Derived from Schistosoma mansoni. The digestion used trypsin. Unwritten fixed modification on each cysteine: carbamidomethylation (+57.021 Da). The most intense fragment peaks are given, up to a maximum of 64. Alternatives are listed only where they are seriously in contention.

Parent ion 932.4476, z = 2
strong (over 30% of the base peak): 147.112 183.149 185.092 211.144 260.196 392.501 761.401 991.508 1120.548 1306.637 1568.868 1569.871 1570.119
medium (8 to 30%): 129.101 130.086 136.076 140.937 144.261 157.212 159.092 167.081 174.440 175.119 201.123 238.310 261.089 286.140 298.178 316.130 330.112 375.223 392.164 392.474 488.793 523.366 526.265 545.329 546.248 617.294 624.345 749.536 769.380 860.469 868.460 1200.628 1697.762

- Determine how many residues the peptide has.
  16 residues in total.

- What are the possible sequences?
  EMSPLWEMVSEGIDIK (secure, 99%)

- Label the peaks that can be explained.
  y1-H2O 129.101
y1-NH3 130.086
y1 147.112
imm(W) 159.092
y2 260.196
b2 261.089
int GID 286.140
int SPL 298.178
int MSP 316.130
b3-H2O 330.112
y3 375.223
int PLWE 526.265
y5 545.329
y7 761.401
y8 860.469
y9 991.508
y10 1120.548
y11 1306.637

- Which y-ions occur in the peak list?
  y1, y2, y3, y5, y7, y8, y9, y10 and y11.